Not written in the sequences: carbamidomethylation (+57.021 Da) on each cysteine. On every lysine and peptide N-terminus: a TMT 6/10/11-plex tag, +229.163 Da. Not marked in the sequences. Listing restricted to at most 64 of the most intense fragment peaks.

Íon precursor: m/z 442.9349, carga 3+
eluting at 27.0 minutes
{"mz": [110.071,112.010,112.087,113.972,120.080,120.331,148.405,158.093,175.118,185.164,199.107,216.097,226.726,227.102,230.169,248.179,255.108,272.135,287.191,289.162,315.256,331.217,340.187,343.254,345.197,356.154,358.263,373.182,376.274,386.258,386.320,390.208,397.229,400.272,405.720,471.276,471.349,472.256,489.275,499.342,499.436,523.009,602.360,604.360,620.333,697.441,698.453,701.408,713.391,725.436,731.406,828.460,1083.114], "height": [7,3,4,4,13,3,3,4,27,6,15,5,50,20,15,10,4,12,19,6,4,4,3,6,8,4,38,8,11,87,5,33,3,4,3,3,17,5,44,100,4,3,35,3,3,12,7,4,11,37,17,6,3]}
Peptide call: GVIPEIVTNR (confident)
Chemical formula: C56[13C]4H104N15[15N]O17
Precursor mass error: -3.1 ppm
Matched intensity: 77%
Precursor neutral mass: 1325.783 Da
Residues whose order the peaks leave open: none
Peak identities:
  175.118 y1
  289.162 y2
  390.208 y3
  489.275 y4
  602.360 y5
  731.406 y6
  828.460 y7
  471.276 y8(2+)
  287.191 b1
  386.258 b2
  499.342 b3
  725.436 b5
  158.093 y1-NH3
  272.135 y2-NH3
  373.182 y3-NH3
  713.391 y6-H2O
  358.263 a2
  471.349 a3
  697.441 a5
  199.107 PE-CO internal
  216.097 TN internal
  227.102 PE internal
  340.187 IPE internal
  112.087 imm. R-NH3
  230.169 intact tag
  698.453 a5+i

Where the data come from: The material is from Arabidopsis thaliana. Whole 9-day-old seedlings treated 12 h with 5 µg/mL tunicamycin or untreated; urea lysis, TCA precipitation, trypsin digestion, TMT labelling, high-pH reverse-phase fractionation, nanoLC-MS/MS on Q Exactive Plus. Experimental condition: material: whole seedlings. Cleavage enzyme: trypsin. Fragment ions were generated by HCD.